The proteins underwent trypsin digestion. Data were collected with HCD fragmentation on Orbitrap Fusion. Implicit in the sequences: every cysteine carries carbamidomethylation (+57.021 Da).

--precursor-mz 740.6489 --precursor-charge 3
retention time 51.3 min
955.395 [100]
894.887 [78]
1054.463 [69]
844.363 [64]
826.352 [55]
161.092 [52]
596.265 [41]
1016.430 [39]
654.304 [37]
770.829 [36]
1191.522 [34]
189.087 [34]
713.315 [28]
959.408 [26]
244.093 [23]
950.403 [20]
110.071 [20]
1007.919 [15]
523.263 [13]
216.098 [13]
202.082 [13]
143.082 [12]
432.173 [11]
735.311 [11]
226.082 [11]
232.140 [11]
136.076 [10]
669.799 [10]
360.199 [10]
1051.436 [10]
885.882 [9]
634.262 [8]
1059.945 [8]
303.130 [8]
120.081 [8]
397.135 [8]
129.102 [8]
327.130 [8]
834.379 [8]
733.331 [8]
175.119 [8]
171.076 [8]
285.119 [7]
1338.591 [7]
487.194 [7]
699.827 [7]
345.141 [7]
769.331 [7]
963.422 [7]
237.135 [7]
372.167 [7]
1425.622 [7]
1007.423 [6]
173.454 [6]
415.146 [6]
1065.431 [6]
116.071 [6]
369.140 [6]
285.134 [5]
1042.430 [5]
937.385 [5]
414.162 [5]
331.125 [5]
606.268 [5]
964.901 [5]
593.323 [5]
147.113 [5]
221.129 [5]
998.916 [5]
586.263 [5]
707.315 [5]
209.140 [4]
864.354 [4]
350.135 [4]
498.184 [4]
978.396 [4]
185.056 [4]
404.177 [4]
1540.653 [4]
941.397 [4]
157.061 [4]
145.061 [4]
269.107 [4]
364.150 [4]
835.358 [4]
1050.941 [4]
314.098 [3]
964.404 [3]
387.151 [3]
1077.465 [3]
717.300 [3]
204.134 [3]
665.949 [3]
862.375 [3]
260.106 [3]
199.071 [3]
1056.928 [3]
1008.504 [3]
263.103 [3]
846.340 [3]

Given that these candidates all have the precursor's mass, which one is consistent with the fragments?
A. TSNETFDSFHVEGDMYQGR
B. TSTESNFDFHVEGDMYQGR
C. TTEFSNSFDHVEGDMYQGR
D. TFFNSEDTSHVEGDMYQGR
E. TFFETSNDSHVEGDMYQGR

Answer: A

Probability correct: 0.99
Marked peaks:
  175.119 y1
  232.140 y2
  360.199 y3
  523.263 y4
  654.304 y5
  769.331 y6
  826.352 y7
  955.395 y8
  1054.463 y9
  1191.522 y10
  596.265 y10^2
  1338.591 y11
  669.799 y11^2
  1425.622 y12
  713.315 y12^2
  1540.653 y13
  770.829 y13^2
  844.363 y14^2
  894.887 y15^2
  959.408 y16^2
  1016.430 y17^2
  1059.945 y18^2
  189.087 b2
  303.130 b3
  432.173 b4
  937.385 y8-18
  835.358 y14-18^2
  885.882 y15-18^2
  950.403 y16-18^2
  1007.423 y17-18^2
  1007.919 y17-17^2
  1050.941 y18-18^2
  1051.436 y18-17^2
  171.076 b2-18
  285.119 b3-18
  414.162 b4-18
  415.146 b4-17
  717.300 b13-18^2
  161.092 a2
  404.177 a4
  202.082 int. SN
  209.140 int. HV-28
  216.098 int. NE-28
  226.082 int. NE-18
  237.135 int. HV
  244.093 int. NE
  263.103 int. FD
  285.134 int. FH
  327.130 int. NET-18
  331.125 int. SNE
  345.141 int. NET
  350.135 int. FDS
  364.150 int. TFD
  372.167 int. SFH
  487.194 int. DSFH
  110.071 immonium H
  120.081 immonium F
  136.076 immonium Y